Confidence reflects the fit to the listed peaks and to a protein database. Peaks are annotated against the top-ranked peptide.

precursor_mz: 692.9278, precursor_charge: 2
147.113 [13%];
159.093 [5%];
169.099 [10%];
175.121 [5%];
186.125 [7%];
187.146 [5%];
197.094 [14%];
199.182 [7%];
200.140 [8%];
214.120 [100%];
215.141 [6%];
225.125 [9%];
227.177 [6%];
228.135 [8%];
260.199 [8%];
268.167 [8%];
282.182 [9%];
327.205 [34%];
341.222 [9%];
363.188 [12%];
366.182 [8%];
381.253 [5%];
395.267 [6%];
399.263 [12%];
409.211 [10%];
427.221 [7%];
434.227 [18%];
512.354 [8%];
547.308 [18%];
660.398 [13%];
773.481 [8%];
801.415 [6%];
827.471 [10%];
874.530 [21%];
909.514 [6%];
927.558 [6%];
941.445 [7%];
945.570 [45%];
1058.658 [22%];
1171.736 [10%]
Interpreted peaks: {"147.113": "y1", "363.188": "y3", "434.227": "y4", "547.308": "y5", "660.398": "y6", "773.481": "y7", "874.530": "y8", "945.570": "y9", "1058.658": "y10", "1171.736": "y11", "214.120": "b2", "327.205": "b3", "927.558": "y9-H2O", "197.094": "b2-NH3", "186.125": "a2", "187.146": "int. TL-CO", "199.182": "int. LL-CO", "200.140": "int. NL-CO", "215.141": "int. TL", "227.177": "int. LL", "228.135": "int. NL", "341.222": "int. NLL", "399.263": "int. LLAT"}
Possible identities:
1) VNLLATLILASEK (almost certain, 99%)
Modifications: none
Chemical formula: C63H113N15O19
Monoisotopic mass: 1383.8337 Da
Explained intensity: 76%
Cleavages seen: 10 of 12
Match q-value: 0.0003
Precursor neutral mass: 1383.841 Da
Order taken from the database: V1-N2, S11-E12

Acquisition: The biological material was derived from Bombyx mori. The sample: material: whole animal; time: egg, freshly laid (white); stage: egg. Proteolytic enzyme: trypsin. MS instrument: Orbitrap Exploris 480 | fragmentation: HCD.